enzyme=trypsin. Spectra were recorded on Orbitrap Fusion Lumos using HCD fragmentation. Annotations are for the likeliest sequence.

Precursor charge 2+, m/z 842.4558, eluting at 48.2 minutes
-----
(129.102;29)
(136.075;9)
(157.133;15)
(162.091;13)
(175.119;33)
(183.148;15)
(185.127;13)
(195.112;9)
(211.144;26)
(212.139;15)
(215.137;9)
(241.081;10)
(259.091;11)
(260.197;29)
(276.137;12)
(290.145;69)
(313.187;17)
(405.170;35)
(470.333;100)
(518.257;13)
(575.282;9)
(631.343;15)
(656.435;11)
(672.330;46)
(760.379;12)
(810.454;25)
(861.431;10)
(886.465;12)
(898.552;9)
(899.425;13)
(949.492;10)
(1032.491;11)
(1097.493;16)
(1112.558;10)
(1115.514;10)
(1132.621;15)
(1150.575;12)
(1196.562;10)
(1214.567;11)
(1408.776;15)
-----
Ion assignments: y(2) +LK at 260.197, y(4) +PL at 470.333, y(6) +SV at 656.435, y(8) +IE at 898.552, y(12) at 1408.776, b(2) +KM(ox) at 276.137, b(7) at 899.425, b(9) +ES at 1115.514, b(10) +V at 1214.567, y(1)-18 at 129.102, b(2)-64 at 212.139, b(5)-64 at 575.282, b(9)-18 at 1097.493, b(10)-64 at 1150.575, b(10)-18 at 1196.562, precursor-64^2+ at 810.454
Candidate: KM(ox)FESFIESVPLLK
Confidence in the match: confident
Modifications: oxidation on M2
Formula: C79H126N16O22S
Theoretical neutral mass: 1682.8953 Da
Precursor error: +1.0 ppm
Explained intensity: 43%